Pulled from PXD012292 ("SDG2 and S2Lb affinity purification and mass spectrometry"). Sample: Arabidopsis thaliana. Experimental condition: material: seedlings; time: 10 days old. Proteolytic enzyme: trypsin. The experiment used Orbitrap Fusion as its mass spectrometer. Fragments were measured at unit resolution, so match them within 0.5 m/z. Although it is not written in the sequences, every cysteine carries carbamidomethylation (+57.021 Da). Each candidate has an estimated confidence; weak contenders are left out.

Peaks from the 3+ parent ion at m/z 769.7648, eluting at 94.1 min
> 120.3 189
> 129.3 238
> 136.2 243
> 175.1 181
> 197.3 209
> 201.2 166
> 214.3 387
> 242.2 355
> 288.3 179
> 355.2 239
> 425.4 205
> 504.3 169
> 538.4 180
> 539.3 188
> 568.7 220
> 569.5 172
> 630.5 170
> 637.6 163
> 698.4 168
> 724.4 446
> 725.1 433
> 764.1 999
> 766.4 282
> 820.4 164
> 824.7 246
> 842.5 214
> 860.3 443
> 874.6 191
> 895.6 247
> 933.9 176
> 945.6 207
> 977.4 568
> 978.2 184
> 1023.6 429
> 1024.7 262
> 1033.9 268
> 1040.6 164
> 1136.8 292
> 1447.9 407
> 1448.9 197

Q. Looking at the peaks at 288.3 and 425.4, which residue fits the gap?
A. A residue mass of 137.1, that of histidine (H), matches the observed gap of 137.1.

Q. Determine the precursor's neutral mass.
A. (m/z − 1.00728) × 3 = 2306.273 Da.

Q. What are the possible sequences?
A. {"QLISM(ox)ASLPTLLQEEVLHLR": 0.99}

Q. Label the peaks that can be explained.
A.
* 764.1 = parent-H2O^3+
* 977.4 = y17^2+
* 724.4 = y12^2+
* 860.3 = y15^2+ or b8
* 1023.6 = y8
* 1447.9 = y12
* 214.3 = a2
* 242.2 = b2
* 1136.8 = y9
* 766.4 = y6
* 1033.9 = y18^2+
* 1024.7 = y8 isotope
* 895.6 = y7
* 824.7 = y14^2+
* 355.2 = b3
* 842.5 = b8-H2O
* 425.4 = y3
* 1448.9 = y12 isotope
* 175.1 = y1
* 538.4 = y4
* 288.3 = y2
* 933.9 = y16^2+
* 1040.6 = b10-H2O
* 637.6 = y5

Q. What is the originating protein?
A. Glutathione gamma-glutamylcysteinyltransferase 1 (PCS1, Q9S7Z3), residues 443 to 462 (shared; other genes: 1).

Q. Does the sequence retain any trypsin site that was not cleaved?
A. Missed cleavages: none.

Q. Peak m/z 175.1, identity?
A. At m/z 175.1 the ion is y1, which denotes the last residue (R), charge 1+.